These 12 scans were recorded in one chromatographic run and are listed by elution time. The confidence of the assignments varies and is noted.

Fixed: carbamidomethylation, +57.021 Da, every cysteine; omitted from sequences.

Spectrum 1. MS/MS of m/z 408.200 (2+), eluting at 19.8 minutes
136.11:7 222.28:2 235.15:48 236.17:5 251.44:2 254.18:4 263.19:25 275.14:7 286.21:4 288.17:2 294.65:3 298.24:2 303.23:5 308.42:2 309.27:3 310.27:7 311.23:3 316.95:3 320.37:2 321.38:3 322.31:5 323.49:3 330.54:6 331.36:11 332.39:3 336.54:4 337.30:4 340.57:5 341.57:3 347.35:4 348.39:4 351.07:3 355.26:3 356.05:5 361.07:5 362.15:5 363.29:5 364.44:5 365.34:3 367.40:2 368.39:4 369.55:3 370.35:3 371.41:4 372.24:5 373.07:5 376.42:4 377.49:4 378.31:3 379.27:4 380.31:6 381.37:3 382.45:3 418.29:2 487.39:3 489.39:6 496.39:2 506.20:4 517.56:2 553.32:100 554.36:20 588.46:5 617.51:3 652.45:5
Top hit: YVGGEYK, 95%
Molecular formula: C38H54N8O12 | Calculated mass: 814.3861 Da | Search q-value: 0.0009
Ions assigned: a2 235.15, b2 263.19, y2 310.27, b3 320.37, y4 496.39, b5 506.20, y5 553.32, y5 13C 554.36

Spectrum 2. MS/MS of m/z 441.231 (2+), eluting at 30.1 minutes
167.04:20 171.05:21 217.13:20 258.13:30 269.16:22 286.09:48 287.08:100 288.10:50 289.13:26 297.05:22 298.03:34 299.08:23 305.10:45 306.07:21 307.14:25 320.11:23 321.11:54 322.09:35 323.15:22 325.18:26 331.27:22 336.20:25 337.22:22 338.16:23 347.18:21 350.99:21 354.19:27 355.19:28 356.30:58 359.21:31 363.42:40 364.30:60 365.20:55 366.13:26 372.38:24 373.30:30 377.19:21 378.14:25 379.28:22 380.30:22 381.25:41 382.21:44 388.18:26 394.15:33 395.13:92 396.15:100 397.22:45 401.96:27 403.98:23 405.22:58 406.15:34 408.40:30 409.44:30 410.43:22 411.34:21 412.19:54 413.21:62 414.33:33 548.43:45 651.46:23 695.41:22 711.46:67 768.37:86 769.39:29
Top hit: LGYCIQK, 90%
Molecular formula: C39H64N10O11S | Calculated mass: 880.4477 Da | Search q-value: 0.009
Ions assigned: b2 171.05, y5²⁺ 356.30, y3 388.18, y4 548.43, y5 711.46, y6 768.37, y6 13C 769.39

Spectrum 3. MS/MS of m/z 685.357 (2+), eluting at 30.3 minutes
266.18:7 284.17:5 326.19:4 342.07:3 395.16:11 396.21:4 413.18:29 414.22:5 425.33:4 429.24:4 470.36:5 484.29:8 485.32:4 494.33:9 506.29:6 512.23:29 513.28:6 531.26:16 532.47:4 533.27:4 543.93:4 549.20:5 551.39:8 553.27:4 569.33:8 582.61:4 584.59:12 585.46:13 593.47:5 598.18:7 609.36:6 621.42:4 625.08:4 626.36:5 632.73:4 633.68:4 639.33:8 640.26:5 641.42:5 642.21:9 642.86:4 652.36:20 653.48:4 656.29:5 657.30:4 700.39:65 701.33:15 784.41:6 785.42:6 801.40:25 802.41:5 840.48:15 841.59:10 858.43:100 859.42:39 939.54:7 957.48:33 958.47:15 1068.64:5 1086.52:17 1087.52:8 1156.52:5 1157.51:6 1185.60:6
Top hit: SPVEVGTPNSQVR, 99%
Molecular formula: C57H96N18O21 | Calculated mass: 1368.6997 Da | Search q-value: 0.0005
Ions assigned: b3-H2O 266.18, b3 284.17, b4-H2O 395.16, b4-H2O 13C 396.21, b4 413.18, b4 13C 414.22, a5 484.29, b5-H2O 494.33, b5 512.23, b5 13C 513.28, y10²⁺ 543.93, b6-H2O 551.39, b6 569.33, y11²⁺ 593.47, b7-H2O 652.36, b7-H2O 13C 653.48, y6 700.39, y6 13C 701.33, y7-NH3 784.41, y7 801.40, y7 13C 802.41, y8-H2O 840.48, y8-H2O 13C 841.59, y8 858.43, y8 13C 859.42, y9-H2O 939.54, y9 957.48, y9 13C 958.47, y10 1086.52, y10 13C 1087.52, y11 1185.60

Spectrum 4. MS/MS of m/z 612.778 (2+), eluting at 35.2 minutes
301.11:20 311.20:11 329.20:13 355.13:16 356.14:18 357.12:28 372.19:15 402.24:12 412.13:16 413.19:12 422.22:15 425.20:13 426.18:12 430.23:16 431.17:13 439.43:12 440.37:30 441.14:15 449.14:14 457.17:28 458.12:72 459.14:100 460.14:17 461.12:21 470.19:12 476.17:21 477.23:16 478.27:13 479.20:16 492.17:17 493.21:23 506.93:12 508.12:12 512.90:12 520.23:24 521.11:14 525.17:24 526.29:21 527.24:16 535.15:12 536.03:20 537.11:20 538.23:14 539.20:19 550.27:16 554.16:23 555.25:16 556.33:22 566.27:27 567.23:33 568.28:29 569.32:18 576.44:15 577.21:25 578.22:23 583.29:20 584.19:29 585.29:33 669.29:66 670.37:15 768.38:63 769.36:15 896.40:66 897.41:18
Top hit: DGGVQVDEYSR, 99%
Molecular formula: C50H77N15O21 | Calculated mass: 1223.5418 Da | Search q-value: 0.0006
Ions assigned: a4 301.11, b4-H2O 311.20, b4 329.20, y3 425.20, b5 457.17, b6-NH3 539.20, y4 554.16, b6 556.33, y5 669.29, y5 13C 670.37, y6 768.38, y6 13C 769.36, y7 896.40, y7 13C 897.41

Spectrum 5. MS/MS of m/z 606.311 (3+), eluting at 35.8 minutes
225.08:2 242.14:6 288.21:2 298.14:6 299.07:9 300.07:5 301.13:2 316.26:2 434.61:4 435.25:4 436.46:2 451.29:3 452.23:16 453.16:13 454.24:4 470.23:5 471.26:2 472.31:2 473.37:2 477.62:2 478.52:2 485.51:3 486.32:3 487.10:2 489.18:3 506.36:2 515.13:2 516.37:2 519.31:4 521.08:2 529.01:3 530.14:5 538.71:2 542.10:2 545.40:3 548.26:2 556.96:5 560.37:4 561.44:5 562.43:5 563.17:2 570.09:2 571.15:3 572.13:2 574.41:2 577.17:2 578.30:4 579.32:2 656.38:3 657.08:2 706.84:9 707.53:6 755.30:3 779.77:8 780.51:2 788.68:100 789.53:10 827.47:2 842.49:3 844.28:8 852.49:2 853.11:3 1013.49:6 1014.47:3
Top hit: LQYTINELSSNQHAAK, 90%
Molecular formula: C78H125N23O27 | Calculated mass: 1815.9115 Da | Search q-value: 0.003
Ions assigned: b2-NH3 225.08, b2 242.14, y12²⁺ 656.38, y13²⁺ 706.84, y7 755.30, y14-H2O²⁺ or y14-NH3²⁺ 779.77, y14²⁺ 788.68, y8 842.49, b7-H2O or y15-NH3²⁺ 844.28, y15²⁺ 852.49

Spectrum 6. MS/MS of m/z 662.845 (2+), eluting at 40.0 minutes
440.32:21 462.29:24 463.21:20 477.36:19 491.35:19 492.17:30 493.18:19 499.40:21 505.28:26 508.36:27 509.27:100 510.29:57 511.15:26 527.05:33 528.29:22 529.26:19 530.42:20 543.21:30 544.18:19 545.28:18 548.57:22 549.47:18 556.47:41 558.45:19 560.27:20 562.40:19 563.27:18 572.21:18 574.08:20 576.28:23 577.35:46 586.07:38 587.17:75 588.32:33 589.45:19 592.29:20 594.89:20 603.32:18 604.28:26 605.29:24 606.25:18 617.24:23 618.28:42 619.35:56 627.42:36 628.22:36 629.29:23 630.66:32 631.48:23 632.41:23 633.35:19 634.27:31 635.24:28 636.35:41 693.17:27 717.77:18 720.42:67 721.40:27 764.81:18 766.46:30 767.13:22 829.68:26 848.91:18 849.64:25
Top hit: SGIFTVAGSQTTR, 90%
Molecular formula: C56H93N17O20 | Calculated mass: 1323.6783 Da | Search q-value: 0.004
Ions assigned: y4 505.28, y5 592.29, y12²⁺ 619.35, y7 720.42, y7 13C 721.40

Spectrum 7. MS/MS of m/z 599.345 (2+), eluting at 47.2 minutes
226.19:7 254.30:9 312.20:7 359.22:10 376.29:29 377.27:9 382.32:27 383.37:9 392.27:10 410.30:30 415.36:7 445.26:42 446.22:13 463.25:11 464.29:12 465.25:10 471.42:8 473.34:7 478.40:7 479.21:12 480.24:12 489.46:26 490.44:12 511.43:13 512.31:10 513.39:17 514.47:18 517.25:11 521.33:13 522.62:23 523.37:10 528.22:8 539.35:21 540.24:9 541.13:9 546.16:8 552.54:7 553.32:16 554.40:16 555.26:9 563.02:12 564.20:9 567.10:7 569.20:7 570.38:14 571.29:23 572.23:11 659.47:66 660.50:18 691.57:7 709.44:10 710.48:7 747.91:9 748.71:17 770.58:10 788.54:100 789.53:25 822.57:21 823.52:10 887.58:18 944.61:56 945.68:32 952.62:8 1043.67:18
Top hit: GPVGVEGLLTQK, 99%
Molecular formula: C53H92N14O17 | Calculated mass: 1196.6765 Da | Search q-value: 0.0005
Ions assigned: a3 226.19, b3 254.30, y3-NH3 359.22, y3 376.29, y3 13C 377.27, a5 382.32, b5-H2O 392.27, b5 410.30, y4 489.46, b6-H2O 521.33, y10²⁺ 522.62, b6 539.35, b6 13C 540.24, y6 659.47, y6 13C 660.50, b8-H2O 691.57, b8 709.44, y7 788.54, y7 13C 789.53, b9 822.57, b9 13C 823.52, y8 887.58, y9 944.61, y9 13C 945.68, y10 1043.67

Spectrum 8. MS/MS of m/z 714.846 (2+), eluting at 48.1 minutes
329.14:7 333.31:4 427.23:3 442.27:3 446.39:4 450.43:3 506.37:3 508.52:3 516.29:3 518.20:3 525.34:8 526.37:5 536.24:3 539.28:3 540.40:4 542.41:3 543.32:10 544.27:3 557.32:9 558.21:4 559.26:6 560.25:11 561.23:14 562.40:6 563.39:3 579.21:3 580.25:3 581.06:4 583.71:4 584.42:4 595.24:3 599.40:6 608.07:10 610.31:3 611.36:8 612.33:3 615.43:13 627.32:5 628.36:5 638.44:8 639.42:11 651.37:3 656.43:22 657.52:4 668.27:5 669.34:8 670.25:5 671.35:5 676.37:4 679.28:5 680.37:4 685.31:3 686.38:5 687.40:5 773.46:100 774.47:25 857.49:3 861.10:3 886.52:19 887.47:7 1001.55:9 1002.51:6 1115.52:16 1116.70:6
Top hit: VDVNDLPDDLGEK, 99%
Molecular formula: C60H97N15O25 | Calculated mass: 1427.6780 Da | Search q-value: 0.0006
Ions assigned: y3 333.31, y4 446.39, b5-H2O 525.34, b5 543.32, y5 561.23, y5 13C 562.40, y11²⁺ 608.07, b6-H2O 638.44, b6-NH3 639.42, b6 656.43, b6 13C 657.52, y6 676.37, y7 773.46, y7 13C 774.47, y8 886.52, y8 13C 887.47, y9 1001.55, y9 13C 1002.51, y10 1115.52, y10 13C 1116.70

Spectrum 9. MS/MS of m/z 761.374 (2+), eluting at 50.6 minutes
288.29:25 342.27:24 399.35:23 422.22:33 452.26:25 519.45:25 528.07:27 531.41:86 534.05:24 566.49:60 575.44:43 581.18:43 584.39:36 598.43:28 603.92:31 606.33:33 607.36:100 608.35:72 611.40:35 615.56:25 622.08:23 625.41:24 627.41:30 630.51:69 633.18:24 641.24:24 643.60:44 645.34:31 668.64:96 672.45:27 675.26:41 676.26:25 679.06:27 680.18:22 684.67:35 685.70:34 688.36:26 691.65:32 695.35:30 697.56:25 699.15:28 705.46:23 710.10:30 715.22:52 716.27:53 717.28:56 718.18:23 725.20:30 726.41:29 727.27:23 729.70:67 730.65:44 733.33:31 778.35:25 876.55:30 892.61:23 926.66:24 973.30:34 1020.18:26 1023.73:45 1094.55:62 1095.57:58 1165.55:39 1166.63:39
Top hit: SVGLAAM[Oxidation]DMVNEIR, 65%; else SVGLAAMDM[Oxidation]VNEIR, 30%
Ions assigned (first sequence): y2 288.29, y3-H2O 399.35, y4 531.41, y5 630.51, y12²⁺ 668.64, y7 876.55, b9 892.61, y8 1023.73, y9 1094.55, y10 1165.55

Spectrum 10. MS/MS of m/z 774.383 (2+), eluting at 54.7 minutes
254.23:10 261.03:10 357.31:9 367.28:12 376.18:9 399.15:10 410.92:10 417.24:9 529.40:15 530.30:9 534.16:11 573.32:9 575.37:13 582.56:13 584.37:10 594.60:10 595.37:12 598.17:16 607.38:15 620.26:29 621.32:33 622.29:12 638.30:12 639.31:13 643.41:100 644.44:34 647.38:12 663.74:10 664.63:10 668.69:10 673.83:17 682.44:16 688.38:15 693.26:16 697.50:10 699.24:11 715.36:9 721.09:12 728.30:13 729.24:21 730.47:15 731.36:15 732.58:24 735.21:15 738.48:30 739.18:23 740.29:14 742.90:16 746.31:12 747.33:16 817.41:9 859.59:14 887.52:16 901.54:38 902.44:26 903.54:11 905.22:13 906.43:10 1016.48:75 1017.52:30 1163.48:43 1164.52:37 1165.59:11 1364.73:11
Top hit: IASLFDEEPELER, 99%
Molecular formula: C68H106N16O25 | Calculated mass: 1546.7515 Da | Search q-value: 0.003
Ions assigned: b3-H2O 254.23, a4 357.31, b4-H2O 367.28, y3 417.24, y9²⁺ 582.56, y5 643.41, y5 13C 644.44, b6 647.38, y11²⁺ 682.44, b8-H2O 887.52, y7 901.54, y7 13C 902.44, y8 1016.48, y8 13C 1017.52, y9 1163.48, y9 13C 1164.52

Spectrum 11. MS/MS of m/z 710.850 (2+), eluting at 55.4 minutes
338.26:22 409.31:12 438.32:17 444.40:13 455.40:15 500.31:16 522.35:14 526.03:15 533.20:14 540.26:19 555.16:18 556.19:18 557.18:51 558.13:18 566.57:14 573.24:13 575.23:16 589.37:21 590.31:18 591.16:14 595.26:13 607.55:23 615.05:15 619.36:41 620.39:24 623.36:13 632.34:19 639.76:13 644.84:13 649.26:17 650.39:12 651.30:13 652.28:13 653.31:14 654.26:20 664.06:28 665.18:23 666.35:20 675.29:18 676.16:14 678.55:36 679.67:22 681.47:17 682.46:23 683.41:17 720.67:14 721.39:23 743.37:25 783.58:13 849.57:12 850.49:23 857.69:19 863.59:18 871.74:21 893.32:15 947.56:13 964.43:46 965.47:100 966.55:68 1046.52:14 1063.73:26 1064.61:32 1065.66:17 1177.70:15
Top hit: [Gln->pyro-Glu]-QTDTENAAYLLAK, 90%
Molecular formula: C62H97N15O23 | Calculated mass: 1419.6882 Da | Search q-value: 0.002
Ions assigned: y4 444.40, b5-H2O 540.26, y5 607.55, b6-H2O 654.26, y6 678.55, b7 743.37, y8 863.59

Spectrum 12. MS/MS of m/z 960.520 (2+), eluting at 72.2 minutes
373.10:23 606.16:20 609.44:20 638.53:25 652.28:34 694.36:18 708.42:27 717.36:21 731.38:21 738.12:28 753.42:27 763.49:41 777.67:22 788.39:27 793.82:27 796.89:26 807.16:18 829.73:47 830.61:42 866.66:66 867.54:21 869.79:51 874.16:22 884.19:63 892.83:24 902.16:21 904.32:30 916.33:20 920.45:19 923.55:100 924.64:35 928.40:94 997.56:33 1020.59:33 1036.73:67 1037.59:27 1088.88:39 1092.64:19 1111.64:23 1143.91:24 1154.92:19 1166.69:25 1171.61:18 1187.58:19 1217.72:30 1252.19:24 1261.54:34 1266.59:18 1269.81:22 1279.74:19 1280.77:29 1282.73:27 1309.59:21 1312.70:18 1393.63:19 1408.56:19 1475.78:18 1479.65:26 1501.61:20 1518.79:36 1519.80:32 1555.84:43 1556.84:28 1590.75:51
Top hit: VLDLSINEIGGTVDFLSK, 99%
Molecular formula: C86H142N20O29 | Calculated mass: 1919.0252 Da | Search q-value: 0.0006
Ions assigned: y5 609.44, y6 708.42, y15²⁺ 796.89, y8 866.66, y9 923.55, y9 13C 924.64, b9 997.56, y10 1036.73, b11 1111.64, y12 1279.74, y14 1479.65, b15-H2O 1555.84

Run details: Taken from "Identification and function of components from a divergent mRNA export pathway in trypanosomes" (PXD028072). Origin (species): Trypanosoma cruzi Dm28c. Sample conditions: strain: Dm28c; genotype: wild type. Proteins were digested with trypsin. Spectra were acquired on LTQ Orbitrap XL ETD. Fragment m/z values are accurate only to about 0.5.